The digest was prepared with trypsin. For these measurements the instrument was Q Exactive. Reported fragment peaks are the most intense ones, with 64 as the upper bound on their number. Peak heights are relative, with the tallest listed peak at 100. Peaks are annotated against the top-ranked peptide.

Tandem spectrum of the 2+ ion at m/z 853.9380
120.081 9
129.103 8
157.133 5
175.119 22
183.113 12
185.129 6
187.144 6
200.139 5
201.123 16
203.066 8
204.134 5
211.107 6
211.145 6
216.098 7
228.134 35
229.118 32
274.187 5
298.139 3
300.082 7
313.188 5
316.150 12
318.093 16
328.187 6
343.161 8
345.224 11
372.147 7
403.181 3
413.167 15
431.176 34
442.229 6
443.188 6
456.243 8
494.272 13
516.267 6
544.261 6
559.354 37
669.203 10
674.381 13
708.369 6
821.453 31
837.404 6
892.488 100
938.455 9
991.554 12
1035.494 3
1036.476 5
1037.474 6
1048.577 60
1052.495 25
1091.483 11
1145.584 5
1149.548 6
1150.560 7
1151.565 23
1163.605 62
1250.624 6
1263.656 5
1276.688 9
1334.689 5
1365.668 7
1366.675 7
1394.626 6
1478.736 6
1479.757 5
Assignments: 175.119: y1; 274.187: y2; 345.224: y3; 559.354: y5; 674.381: y6; 821.453: y7; 892.488: y8; 991.554: y9; 1048.577: y10; 1163.605: y11; 1276.688: y12; 1478.736: y14; 229.118: b2; 316.150: b3; 431.176: b4; 544.261: b5; 1145.584: y11-H2O; 211.107: b2-H2O; 298.139: b3-H2O; 413.167: b4-H2O; 201.123: a2; 403.181: a4; 516.267: a5; 157.133: int(LA-CO); 185.129: int(LA); 203.066: int(DS); 228.134: int(GVA); 300.082: int(DSD-H2O); 318.093: int(DSD); 343.161: int(DGVA); 120.081: Imm-F
Proposed peptides:
  LDSDLDGVAFDTLAVR | 90%
Elemental formula: C74H119N19O27
Monoisotopic mass: 1705.8523 Da
Intensity explained: 70%
Bond coverage: 13 of 15
Neutral mass: 1705.861 Da
Residues the ladder does not order: L1-D2, T12-L13